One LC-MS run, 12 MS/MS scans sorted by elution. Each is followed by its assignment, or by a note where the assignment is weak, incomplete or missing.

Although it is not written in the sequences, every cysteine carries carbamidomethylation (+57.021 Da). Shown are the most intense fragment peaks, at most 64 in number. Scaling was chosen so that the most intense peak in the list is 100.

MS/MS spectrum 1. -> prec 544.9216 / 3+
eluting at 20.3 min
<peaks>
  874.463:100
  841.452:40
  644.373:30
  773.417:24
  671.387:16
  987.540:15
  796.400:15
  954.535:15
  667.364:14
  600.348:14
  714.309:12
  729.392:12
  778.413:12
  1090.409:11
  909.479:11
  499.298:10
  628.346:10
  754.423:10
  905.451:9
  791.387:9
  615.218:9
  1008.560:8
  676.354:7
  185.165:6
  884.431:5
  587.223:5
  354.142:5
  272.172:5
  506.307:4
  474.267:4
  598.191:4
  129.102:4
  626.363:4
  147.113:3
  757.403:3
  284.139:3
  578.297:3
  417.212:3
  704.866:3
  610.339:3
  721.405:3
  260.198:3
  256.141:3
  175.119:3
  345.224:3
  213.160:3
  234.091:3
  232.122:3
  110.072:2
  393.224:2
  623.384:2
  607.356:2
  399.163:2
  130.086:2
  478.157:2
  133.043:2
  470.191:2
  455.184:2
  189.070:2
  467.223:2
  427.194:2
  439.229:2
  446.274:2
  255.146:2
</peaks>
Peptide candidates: {"CTTDHISM[Oxidation]AGPWLK": "very strong, 99%"}
Labelled peaks: {"y8-CH4SO+": 841.452, "y6+": 671.387, "y9-CH4SO+": 954.535, "y5+": 600.348, "b10+": 1090.409, "y7-CH4SO+": 754.423, "y8+": 905.451, "b5+": 615.218, "a5+": 587.223, "y4++": 272.172, "y1-H2O+": 129.102, "y1+": 147.113, "y10++": 578.297, "y2+": 260.198, "a2+": 234.091, "Imm-H": 110.072, "b7-H2O++": 399.163, "y1-NH3+": 130.086, "b4+": 478.157, "a1+": 133.043, "y3+": 446.274}

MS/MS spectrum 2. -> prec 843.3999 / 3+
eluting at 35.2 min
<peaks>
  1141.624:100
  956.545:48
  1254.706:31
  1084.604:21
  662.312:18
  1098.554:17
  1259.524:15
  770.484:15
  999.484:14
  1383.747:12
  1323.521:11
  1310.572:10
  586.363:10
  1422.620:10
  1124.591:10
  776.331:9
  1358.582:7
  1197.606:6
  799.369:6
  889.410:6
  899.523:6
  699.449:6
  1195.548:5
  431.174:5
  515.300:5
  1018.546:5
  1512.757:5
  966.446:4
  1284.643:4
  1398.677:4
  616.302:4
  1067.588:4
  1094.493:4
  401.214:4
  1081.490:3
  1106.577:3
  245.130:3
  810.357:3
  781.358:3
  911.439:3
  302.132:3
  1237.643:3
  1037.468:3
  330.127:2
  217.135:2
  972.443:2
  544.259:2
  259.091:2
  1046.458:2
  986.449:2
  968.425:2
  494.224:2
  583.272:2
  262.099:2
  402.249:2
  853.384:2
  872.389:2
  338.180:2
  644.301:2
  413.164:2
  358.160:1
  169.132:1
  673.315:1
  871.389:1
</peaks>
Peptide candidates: {"LMVEEAINDDNSVVSLHPATMDK": "strong, 90%"}
Labelled peaks: {"y6+": 662.312, "y10+": 1098.554, "y9+": 999.484, "y11+": 1197.606, "y7+": 799.369, "y12+": 1284.643, "y13+": 1398.677, "b2+": 245.130, "y7-H2O+": 781.358, "a2+": 217.135, "y4+": 494.224, "y6-H2O+": 644.301, "b6+": 673.315}

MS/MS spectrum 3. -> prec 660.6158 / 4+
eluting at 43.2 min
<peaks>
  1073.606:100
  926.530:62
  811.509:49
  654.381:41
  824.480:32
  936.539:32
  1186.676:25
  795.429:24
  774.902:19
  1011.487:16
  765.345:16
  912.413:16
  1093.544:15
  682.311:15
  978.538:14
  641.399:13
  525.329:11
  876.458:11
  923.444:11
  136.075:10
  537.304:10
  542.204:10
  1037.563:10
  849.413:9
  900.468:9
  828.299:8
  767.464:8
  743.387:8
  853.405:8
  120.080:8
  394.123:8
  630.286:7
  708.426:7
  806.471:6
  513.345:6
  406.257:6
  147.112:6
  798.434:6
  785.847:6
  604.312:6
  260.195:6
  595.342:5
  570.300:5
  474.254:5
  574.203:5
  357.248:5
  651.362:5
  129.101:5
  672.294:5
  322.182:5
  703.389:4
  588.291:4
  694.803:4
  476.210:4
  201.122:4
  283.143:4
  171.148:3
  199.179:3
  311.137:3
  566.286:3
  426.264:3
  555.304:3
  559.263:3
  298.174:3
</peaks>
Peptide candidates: {"KPLSVELGPGIM[Oxidation]TNIFDGIQRPLK": "very strong, 99%"}
Labelled peaks: {"y9+": 1073.606, "y8+": 926.530, "y7+": 811.509, "b6+": 654.381, "b8+": 824.480, "y10+": 1186.676, "y13++": 774.902, "b10+": 978.538, "y5+": 641.399, "b5+": 525.329, "y9++": 537.304, "b7+": 767.464, "Imm-F": 120.080, "internal PGIM[Oxidation]TN": 630.286, "b8-H2O+": 806.471, "y4+": 513.345, "y7++": 406.257, "y1+": 147.112, "y2+": 260.195, "y3+": 357.248, "y1-H2O+": 129.101, "internal IM[Oxidation]TN": 476.210, "internal LS": 201.122, "b4+": 426.264, "internal PLS": 298.174}

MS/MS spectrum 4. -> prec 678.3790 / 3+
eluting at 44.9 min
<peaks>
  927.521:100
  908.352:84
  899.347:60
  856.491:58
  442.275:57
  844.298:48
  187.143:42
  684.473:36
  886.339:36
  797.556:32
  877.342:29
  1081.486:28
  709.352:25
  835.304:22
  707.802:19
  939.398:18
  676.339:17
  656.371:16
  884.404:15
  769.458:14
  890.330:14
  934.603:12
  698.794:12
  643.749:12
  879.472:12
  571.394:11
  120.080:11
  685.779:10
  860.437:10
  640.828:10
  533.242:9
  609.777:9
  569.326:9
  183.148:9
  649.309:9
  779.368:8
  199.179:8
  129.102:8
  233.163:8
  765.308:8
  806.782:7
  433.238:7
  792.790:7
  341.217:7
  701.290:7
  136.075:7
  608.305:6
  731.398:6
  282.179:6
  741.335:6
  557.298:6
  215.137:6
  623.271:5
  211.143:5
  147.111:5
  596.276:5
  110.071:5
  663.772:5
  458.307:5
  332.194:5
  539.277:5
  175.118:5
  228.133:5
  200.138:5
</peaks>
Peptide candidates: {"QLGHNYVGTEHLLLGLLR": "strong, 90%"}
Labelled peaks: {"y6+": 684.473, "y7+": 797.556, "y5+": 571.394, "b5-NH3+": 533.242, "b11-H2O++": 609.777, "Imm-Y": 136.075, "Imm-H": 110.071, "y4+": 458.307, "y1+": 175.118}
Looks chimeric with: FAPLASIVDPAVR/2 at m/z 678.38, with y4+ 442.275, y5+ 557.298, y6+ 656.371, y9+ 927.521

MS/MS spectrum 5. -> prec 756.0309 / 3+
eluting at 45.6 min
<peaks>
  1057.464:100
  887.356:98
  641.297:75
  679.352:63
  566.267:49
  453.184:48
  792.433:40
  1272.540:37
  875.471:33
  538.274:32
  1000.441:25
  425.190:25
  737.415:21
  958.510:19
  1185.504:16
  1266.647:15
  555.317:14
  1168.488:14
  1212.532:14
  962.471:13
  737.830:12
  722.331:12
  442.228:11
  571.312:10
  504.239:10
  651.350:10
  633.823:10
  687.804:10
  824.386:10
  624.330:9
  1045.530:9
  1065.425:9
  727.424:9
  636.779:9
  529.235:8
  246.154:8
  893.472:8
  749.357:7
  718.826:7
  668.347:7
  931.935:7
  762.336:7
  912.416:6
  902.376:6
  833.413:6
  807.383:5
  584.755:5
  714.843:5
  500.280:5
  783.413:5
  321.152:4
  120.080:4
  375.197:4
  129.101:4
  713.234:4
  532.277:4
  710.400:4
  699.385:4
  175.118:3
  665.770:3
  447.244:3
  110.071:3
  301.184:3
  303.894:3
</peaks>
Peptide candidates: {"[Gln->pyro-Glu]-QFGHIILTTSQGIMDHEEAR": "very strong, 99%"}
Labelled peaks: {"y9+": 1057.464, "y7+": 887.356, "y5+": 641.297, "b6+": 679.352, "b5+": 566.267, "b4+": 453.184, "b7+": 792.433, "y11+": 1272.540, "b8-H2O+": 875.471, "a5+": 538.274, "y8+": 1000.441, "a4+": 425.190, "b12+": 1266.647, "y10-NH3+": 1168.488, "y13++": 737.830, "y4+": 504.239, "b12++": 633.823, "y11++": 636.779, "y9++": 529.235, "y2+": 246.154, "b8+": 893.472, "y10-NH3++": 584.755, "y5++": 321.152, "Imm-F": 120.080, "y3+": 375.197, "b10-H2O++": 532.277, "y1+": 175.118, "b8++": 447.244, "Imm-H": 110.071}

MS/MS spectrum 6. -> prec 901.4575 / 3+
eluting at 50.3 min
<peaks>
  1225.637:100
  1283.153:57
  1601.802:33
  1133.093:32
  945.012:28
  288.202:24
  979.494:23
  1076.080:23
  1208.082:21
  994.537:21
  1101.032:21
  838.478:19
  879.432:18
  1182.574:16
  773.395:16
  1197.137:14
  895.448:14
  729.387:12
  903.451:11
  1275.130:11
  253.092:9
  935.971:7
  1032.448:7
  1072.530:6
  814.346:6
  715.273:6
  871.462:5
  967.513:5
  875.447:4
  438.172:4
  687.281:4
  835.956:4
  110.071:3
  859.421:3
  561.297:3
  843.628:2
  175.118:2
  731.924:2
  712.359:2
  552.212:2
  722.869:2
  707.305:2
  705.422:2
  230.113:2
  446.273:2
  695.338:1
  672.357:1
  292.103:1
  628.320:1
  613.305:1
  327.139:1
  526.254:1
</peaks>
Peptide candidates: {"HDGQNYVFALLTGYREPPAGIDIR": "very strong, 99%"}
Labelled peaks: {"y22++": 1225.637, "y23++": 1283.153, "y20++": 1133.093, "y17++": 945.012, "y2+": 288.202, "y19++": 1076.080, "b22++": 1208.082, "y18++": 994.537, "y8+": 838.478, "y21++": 1197.137, "precursor-H2O+++": 895.448, "b2+": 253.092, "b9+": 1032.448, "b7+": 814.346, "b6+": 715.273, "y9+": 967.513, "b4+": 438.172, "a6+": 687.281, "y15++": 835.956, "Imm-H": 110.071, "b15-H2O++": 859.421, "y1+": 175.118, "b5+": 552.212, "y13++": 722.869, "y12++": 672.357, "b3-H2O+": 292.103}

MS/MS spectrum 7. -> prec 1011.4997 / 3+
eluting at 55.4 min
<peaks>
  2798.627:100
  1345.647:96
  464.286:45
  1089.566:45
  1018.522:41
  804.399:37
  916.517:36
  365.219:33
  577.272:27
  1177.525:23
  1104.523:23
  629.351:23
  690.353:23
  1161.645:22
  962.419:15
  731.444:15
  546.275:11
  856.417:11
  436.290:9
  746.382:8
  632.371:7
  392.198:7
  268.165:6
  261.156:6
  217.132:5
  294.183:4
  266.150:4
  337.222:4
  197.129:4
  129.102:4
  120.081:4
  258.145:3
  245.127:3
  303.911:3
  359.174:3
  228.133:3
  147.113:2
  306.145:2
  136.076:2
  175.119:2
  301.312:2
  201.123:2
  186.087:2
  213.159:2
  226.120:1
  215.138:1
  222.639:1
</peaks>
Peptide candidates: {"VPPAVPGIMFLSGGQSEM[Oxidation]EATLNLNAMNK": "weak, 55%", "VPPAVPGIM[Oxidation]FLSGGQSEMEATLNLNAMNK": "very weak, 35%"}
Labelled peaks (first sequence): {"b5+": 464.286, "y10+": 1089.566, "y9+": 1018.522, "y7+": 804.399, "b4+": 365.219, "y5+": 577.272, "y6+": 690.353, "b8+": 731.444, "internal PGIMF": 546.275, "a5+": 436.290, "y3+": 392.198, "internal PAV": 268.165, "y2+": 261.156, "b3+": 294.183, "internal PPA": 266.150, "a4+": 337.222, "b2+": 197.129, "y1-H2O+": 129.102, "Imm-F": 120.081, "internal LSG": 258.145, "y1+": 147.113}

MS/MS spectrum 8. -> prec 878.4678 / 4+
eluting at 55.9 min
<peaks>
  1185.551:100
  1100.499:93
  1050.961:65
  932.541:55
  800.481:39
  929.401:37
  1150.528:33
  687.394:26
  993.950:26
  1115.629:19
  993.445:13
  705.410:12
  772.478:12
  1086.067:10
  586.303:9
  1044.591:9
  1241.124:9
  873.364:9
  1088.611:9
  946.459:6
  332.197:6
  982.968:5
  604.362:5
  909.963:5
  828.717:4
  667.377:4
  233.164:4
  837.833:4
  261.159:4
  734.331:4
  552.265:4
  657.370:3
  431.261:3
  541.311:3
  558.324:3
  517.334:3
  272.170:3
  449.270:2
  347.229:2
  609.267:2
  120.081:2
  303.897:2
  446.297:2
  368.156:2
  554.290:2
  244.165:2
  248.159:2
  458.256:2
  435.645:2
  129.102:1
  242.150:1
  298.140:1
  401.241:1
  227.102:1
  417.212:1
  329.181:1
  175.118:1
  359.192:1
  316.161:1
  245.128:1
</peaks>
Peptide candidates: {"RIFVGNLPFATTDEELKETFNGVGGLTSAVVTK": "strong, 90%"}
Labelled peaks: {"y10+": 932.541, "b7+": 800.481, "b6+": 687.394, "b10+": 1115.629, "y7+": 705.410, "a7+": 772.478, "b9+": 1044.591, "y12+": 1088.611, "y6+": 604.362, "b10++": 558.324, "y5+": 517.334, "b8++": 449.270, "y3+": 347.229, "Imm-F": 120.081, "y4+": 446.297, "y2+": 248.159, "y10-NH3++": 458.256, "y1-H2O+": 129.102, "y8-NH3++": 401.241, "internal PFAT": 417.212, "internal GGLT": 329.181, "internal KET": 359.192}

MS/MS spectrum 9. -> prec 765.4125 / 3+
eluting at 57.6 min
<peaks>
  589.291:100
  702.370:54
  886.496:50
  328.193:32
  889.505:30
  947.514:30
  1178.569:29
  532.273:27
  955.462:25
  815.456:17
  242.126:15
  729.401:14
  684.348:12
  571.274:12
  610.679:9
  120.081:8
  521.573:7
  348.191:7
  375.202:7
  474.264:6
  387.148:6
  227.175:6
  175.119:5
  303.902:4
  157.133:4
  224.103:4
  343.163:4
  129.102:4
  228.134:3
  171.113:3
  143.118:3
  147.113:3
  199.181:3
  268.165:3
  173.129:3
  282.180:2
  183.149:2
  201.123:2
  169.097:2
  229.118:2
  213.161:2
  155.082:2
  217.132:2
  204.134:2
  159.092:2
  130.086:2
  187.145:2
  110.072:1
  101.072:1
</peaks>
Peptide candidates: {"AVDGVDVDIAPGSIVALLGPSGSGK": "strong, 90%"}
Labelled peaks: {"y7+": 589.291, "y8+": 702.370, "y10+": 886.496, "b13-H2O+": 1178.569, "y6+": 532.273, "b10+": 955.462, "y9+": 815.456, "y7-H2O+": 571.274, "y4+": 348.191, "internal DGVD": 387.148, "internal LL": 227.175, "b4+": 343.163, "y1-H2O+": 129.102, "b2+": 171.113, "a2+": 143.118, "y1+": 147.113, "internal LL-CO": 199.181, "internal LGP": 268.165, "internal SI-CO": 173.129, "internal IAP": 282.180, "internal SI": 201.123, "internal AP": 169.097, "internal DI": 229.118, "internal IV": 213.161, "internal PG": 155.082, "y2+": 204.134, "y1-NH3+": 130.086}

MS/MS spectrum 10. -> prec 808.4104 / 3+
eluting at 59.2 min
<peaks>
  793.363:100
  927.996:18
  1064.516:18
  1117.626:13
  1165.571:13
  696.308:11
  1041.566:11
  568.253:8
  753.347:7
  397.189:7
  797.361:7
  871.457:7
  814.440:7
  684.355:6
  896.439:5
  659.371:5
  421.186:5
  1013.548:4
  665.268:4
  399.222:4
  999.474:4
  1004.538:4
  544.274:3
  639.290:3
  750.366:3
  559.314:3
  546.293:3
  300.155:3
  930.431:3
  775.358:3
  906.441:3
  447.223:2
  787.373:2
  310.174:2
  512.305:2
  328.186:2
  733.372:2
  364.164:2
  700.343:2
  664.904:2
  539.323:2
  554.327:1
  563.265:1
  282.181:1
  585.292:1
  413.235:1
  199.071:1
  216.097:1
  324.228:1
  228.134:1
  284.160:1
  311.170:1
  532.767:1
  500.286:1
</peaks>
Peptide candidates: {"VLDALFPSVLGGTCSIPGAFGCGK": "strong, 90%"}
Labelled peaks: {"y8+": 793.363, "y7+": 696.308, "y5+": 568.253, "y8++": 397.189, "b6+": 659.371, "y4+": 421.186, "b4+": 399.222, "y6+": 639.290, "internal LDA": 300.155, "y9+": 906.441, "internal DALF": 447.223, "b3-H2O+": 310.174, "b5+": 512.305, "b3+": 328.186, "y3+": 364.164, "internal LDAL": 413.235, "internal GGT": 216.097, "internal LGG": 228.134, "internal PSV": 284.160}

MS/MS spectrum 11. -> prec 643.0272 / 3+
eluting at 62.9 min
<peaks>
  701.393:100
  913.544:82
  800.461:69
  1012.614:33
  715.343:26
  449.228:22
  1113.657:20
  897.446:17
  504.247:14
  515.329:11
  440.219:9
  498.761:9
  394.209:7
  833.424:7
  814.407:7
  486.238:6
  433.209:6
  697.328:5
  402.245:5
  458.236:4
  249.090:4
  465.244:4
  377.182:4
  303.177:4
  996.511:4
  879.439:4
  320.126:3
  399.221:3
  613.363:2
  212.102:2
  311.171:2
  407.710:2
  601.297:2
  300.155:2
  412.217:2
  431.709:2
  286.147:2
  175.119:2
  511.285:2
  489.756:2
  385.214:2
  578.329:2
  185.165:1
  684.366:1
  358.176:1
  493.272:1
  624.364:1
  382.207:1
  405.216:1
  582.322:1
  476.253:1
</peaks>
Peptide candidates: {"M[Oxidation]TAIAPNVTVLVGELVGAR": "very strong, 99%"}
Labelled peaks: {"y7+": 701.393, "y9+": 913.544, "y8+": 800.461, "y10+": 1012.614, "b7+": 715.343, "y11+": 1113.657, "b9-H2O+": 897.446, "b5+": 504.247, "y5+": 515.329, "b8+": 814.407, "b5-H2O+": 486.238, "b4+": 433.209, "b7-H2O+": 697.328, "y4+": 402.245, "b2+": 249.090, "y3+": 303.177, "b10-H2O+": 996.511, "b3+": 320.126, "internal LVGE": 399.221, "internal PN": 212.102, "internal PNV": 311.171, "b6+": 601.297, "internal GEL": 300.155, "internal PNVT": 412.217, "y3-NH3+": 286.147, "y1+": 175.119, "internal PNVTV": 511.285, "y4-NH3+": 385.214, "y7-NH3+": 684.366, "internal APNV": 382.207, "a4+": 405.216, "a5+": 476.253}

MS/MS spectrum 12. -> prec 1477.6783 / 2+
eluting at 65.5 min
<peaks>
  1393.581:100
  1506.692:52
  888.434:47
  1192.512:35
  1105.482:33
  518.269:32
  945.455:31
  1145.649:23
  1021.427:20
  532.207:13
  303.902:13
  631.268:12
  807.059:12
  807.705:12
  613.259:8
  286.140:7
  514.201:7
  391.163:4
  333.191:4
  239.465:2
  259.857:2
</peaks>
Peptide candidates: {"DGIMDVFDQIGGTVLSNSCGPCIGQWK": "strong, 90%"}
Labelled peaks: {"y12+": 1393.581, "y13+": 1506.692, "y7+": 888.434, "y10+": 1192.512, "y9+": 1105.482, "y4+": 518.269, "y8+": 945.455, "b9+": 1021.427, "b5+": 532.207, "b6+": 631.268, "b6-H2O+": 613.259, "b3+": 286.140, "b5-H2O+": 514.201, "y2+": 333.191}

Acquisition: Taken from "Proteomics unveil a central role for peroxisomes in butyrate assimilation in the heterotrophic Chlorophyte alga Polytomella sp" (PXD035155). The sample was prepared from Polytomella sp. SAG 198.80. Conditions of this sample: strain: SAG 198.80; material: cells; medium: HAP medium with acetate (1 gC/L); time: exponential growth phase. For digestion, trypsin was used. The instrument in this experiment was Q Exactive HF.